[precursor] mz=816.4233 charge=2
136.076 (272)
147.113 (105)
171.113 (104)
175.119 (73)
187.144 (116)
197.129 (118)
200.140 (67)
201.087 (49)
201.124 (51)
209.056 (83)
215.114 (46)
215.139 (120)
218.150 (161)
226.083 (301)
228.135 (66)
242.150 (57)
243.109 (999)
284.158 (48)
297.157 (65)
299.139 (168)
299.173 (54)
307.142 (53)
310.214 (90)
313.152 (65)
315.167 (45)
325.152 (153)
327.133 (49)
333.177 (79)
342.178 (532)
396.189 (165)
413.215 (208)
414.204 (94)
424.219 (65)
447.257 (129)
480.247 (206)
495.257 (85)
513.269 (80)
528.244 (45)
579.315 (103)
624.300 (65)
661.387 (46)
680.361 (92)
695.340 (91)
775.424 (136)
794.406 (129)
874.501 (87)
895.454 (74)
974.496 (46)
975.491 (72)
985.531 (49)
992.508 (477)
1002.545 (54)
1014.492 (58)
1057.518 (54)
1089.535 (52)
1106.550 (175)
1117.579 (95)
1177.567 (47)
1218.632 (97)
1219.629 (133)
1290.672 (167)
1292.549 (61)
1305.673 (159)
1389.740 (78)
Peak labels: none
Best hit: unidentified

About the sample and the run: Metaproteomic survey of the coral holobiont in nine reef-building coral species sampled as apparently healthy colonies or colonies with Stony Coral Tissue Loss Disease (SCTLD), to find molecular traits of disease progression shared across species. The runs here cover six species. Conditions of this sample: organism: Pseudodiploria clivosa; material: coral nubbin (tissue with skeleton). Enzymatic digestion was performed using trypsin. The experiment used Orbitrap Fusion Lumos as its mass spectrometer.